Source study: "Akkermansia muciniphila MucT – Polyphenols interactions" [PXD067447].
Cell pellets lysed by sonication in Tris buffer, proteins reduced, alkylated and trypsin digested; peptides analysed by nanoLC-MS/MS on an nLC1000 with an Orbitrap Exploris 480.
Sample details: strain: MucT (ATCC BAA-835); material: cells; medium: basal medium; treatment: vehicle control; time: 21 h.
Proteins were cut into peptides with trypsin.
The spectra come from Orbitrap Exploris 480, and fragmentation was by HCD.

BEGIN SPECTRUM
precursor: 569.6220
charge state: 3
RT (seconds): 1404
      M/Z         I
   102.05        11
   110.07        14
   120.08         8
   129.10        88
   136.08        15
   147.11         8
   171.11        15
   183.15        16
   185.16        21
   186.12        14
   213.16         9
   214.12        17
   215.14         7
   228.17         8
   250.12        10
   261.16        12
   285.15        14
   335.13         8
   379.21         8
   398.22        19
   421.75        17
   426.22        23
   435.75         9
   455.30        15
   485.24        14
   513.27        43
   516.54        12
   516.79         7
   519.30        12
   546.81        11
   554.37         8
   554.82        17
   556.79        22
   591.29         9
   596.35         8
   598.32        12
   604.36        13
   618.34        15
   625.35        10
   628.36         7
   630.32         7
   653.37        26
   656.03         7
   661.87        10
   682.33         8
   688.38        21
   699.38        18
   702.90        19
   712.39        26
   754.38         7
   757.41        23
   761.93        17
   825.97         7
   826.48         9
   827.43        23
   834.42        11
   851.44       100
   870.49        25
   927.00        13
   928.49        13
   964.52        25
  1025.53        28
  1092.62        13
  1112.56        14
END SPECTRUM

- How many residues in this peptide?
  16 residues in total.

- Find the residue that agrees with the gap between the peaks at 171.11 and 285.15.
  The match is asparagine (N): gap 114.04, residue mass 114.04.

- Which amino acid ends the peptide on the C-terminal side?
  Lysine [K].

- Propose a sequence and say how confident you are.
  LGNYFSPTGATLSNHK 98%

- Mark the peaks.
  imm H 110.07 | imm F 120.08 | y1-H2O 129.10 | imm Y 136.08 | y1 147.11 | b2 171.11 | b3 285.15 | int(GNY) 335.13 | y3 398.22 | y4 485.24 | y10^2 513.27 | y11^2 556.79 | y5 598.32 | y12^2 630.32 | y6 699.38 | y8 827.43 | y9 928.49 | y10 1025.53 | y11 1112.56
Another precursor seems to contribute: KKELEELVNVKIPENLHNK (4+, m/z 569.33): y2 261.16 | b5 628.36 | y6 754.38 | b6 757.41 | y7 851.44 | b7 870.49 | y8 964.52 | y9 1092.62